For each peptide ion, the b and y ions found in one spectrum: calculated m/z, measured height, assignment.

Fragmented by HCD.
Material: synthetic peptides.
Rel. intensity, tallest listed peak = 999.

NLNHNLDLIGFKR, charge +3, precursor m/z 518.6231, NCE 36
175.119 280 y1
225.645 20 y3^2+
228.134 80 b2
254.156 80 y4^2+
303.214 60 y2
310.698 90 y5^2+
367.240 40 y6^2+
411.199 30 b7^2+
450.282 80 y3
479.236 70 b4
507.304 999 y4
538.317 20 y9^2+
593.279 100 b5
606.846 60 y10^2+
620.388 330 y5
663.867 20 y11^2+
706.363 50 b6
733.472 150 y6
821.390 290 b7
848.499 90 y7
934.474 100 b8
961.583 40 y8
1075.626 80 y9

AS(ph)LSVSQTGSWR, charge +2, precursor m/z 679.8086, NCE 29
175.119 110 y1
239.043 10 b2
361.198 30 y2
439.159 20 b4
448.230 30 y3
505.252 160 y4
606.299 210 y5
644.290 10 y11^2+
734.358 230 y6
821.390 999 y7
920.458 250 y8
1007.490 380 y9
1120.575 30 y10

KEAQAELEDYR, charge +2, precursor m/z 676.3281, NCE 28
175.119 40 y1
258.145 50 b2
329.182 60 b3
338.182 999 y2
453.209 50 y3
457.241 30 b4
528.278 40 b5
582.252 50 y4
657.320 40 b6
695.336 100 y5
770.404 30 b7
824.378 130 y6
895.416 250 y7
899.447 30 b8
1014.474 400 b9
1023.474 110 y8
1094.511 320 y9
1177.537 10 b10
1223.554 150 y10

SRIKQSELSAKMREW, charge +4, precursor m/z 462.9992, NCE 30
205.097 166 y1
243.163 33 b4^2+
244.140 300 b2
307.193 300 b5^2+
350.709 100 b6^2+
357.224 300 b3
375.192 133 y5^2+
410.710 67 y6^2+
415.230 133 b7^2+
454.226 366 y7^2+
471.772 133 b8^2+
485.319 633 b4
490.241 233 y3
510.768 400 y8^2+
515.288 67 b9^2+
548.966 133 b14^3+
550.807 100 b10^2+
575.290 166 y9^2+
613.378 33 b5
618.806 766 y10^2+
621.281 999 y4
682.835 133 y11^2+
749.376 200 y5
820.413 133 y6
829.453 33 b7
907.445 166 y7
1020.530 33 y8